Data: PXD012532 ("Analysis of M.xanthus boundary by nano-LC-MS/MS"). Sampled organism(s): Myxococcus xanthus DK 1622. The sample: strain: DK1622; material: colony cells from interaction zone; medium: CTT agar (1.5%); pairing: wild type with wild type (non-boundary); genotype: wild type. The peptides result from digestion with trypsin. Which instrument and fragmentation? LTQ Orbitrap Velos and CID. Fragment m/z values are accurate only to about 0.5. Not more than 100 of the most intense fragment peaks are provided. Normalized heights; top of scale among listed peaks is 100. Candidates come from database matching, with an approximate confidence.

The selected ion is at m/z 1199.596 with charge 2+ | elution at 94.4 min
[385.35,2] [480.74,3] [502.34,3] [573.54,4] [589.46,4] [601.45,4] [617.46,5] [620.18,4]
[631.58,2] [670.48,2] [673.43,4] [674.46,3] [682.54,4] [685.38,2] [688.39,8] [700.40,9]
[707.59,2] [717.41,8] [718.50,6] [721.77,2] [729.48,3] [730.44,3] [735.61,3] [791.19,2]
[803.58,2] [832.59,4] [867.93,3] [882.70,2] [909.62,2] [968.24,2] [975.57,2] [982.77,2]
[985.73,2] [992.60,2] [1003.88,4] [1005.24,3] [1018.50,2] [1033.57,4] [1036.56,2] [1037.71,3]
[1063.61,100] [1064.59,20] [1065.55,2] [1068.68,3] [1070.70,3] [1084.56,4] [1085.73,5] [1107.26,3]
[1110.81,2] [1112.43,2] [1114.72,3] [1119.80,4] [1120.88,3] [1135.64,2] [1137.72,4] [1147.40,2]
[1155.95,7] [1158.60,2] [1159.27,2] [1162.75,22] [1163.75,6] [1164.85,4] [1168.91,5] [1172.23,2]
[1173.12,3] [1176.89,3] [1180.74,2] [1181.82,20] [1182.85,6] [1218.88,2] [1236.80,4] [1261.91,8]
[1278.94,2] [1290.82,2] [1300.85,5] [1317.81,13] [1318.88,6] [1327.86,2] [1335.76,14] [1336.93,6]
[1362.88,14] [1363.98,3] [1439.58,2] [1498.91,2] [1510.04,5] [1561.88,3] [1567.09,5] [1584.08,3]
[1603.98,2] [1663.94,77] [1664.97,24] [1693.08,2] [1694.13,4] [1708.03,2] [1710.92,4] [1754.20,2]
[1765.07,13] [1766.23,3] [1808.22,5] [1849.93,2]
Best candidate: QGFGPFTPGFTVVPYDDVEAVR
Match confidence: 0.99
Modified residues: none | Bonds covered: 13 of 21 | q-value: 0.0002 | Species: Myxococcus xanthus | Measured neutral mass: 2397.177 Da
Marked peaks: 1063.61 y9 | 1663.94 y15 | 1664.97 y15 isotope | 1162.75 y10 | 1064.59 y9 isotope | 1335.76 b13 | 1362.88 y12 | 1317.81 b13-H2O | 1765.07 y16 | 1261.91 y11 | 717.41 b7-H2O | 688.39 y6 | 1336.93 b13 isotope | 1163.75 y10 isotope | 1567.09 y14 | 1510.04 y13 | 617.46 b6-NH3 | 1137.72 b11 | 573.54 y5 | 1119.80 b11-H2O | 1710.92 b16 | 1236.80 b12 | 832.59 b8 | 1363.98 y12 isotope | 1766.23 y16 isotope | 1107.26 y20 2+ | 1120.88 b11-H2O isotope | 735.61 b7 | 1005.24 y18 2+ | 1036.56 b10 | 1693.08 b16-H2O | 631.58 y11 2+ | 707.59 a7 | 803.58 y7